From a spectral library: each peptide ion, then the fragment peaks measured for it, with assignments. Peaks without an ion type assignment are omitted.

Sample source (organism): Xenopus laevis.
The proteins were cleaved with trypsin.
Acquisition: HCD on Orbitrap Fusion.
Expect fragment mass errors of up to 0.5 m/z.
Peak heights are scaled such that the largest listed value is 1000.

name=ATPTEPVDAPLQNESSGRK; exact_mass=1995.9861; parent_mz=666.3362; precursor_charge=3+
# MZ | rel. int. | Annotation
129.1 | 987 | y_1-H2O
242.2 | 150 | a_3
534.2 | 172 | y_5
558.4 | 288 | y_10++
594.0 | 282 | y_11++
609.2 | 339 | y_17+++
749.5 | 1000 | y_14++
777.4 | 269 | y_7
864.4 | 194 | y_16++ or b_9-H2O
905.4 | 244 | y_8
913.1 | 273 | y_17++
1115.5 | 494 | y_10
1116.5 | 165 | y_10 isotope
P(correct): 99%

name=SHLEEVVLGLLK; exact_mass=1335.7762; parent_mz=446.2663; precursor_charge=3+
# MZ | rel. int. | Annotation
129.1 | 191 | y_1-H2O
130.1 | 199 | y_1-NH3
147.1 | 322 | y_1
225.1 | 717 | b_2
260.2 | 408 | y_2
338.2 | 449 | b_3
430.2 | 1000 | y_4
431.2 | 291 | y_4 isotope
467.2 | 348 | b_4
468.2 | 99 | b_4 isotope
543.3 | 788 | y_5
544.3 | 284 | y_5 isotope
596.2 | 871 | b_5
597.2 | 346 | b_5 isotope
642.4 | 297 | y_6
643.3 | 136 | y_6 isotope
667.3 | 113 | a_6
677.3 | 128 | b_6-H2O
695.2 | 572 | b_6
696.2 | 274 | b_6 isotope
741.5 | 30 | y_7
794.4 | 122 | b_7
795.4 | 81 | b_7 isotope
P(correct): 99%

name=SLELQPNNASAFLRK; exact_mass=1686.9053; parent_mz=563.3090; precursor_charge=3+
# MZ | rel. int. | Annotation
129.1 | 310 | y_1-H2O
173.1 | 1000 | a_2
201.1 | 223 | b_2
330.2 | 135 | b_3
443.1 | 87 | b_4
484.1 | 106 | b_9++
550.3 | 119 | y_10-H2O++
559.4 | 652 | y_10++
634.4 | 134 | y_5
721.4 | 236 | y_6
722.3 | 117 | y_6 isotope
735.5 | 111 | y_13-H2O++
906.5 | 97 | y_8
1117.6 | 378 | y_10
1118.6 | 239 | y_10 isotope
P(correct): 99%